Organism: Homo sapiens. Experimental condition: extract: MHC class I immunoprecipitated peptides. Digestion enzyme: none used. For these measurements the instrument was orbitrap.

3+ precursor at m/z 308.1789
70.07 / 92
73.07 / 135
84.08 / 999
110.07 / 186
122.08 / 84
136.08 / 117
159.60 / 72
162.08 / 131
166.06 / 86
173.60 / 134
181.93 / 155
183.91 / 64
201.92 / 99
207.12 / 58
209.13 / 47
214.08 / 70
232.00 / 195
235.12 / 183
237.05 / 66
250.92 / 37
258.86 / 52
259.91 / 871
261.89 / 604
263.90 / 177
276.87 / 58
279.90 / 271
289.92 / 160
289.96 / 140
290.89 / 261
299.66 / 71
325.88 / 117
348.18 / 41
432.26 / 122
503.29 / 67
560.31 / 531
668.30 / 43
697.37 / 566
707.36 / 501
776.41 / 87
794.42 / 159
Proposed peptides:
* KPHGAARSV	very high, 98%
Theoretical neutral mass: 921.5144 Da
Mass error: +0.5 ppm
Intensity explained: 38%
Bond coverage: 5 of 8
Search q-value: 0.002
Protein's organism: Homo sapiens
Residues the ladder does not order: A6-V9
Fragment assignments:
- imm P, 70.07
- imm K-NH3, 84.08
- imm H, 110.07
- b(3)-NH3++, 173.60
- b(2)-NH3, 209.13
- y(4), 432.26
- y(5), 503.29
- y(6), 560.31
- y(7), 697.37
- y(8)-H2O, 776.41
- y(8), 794.42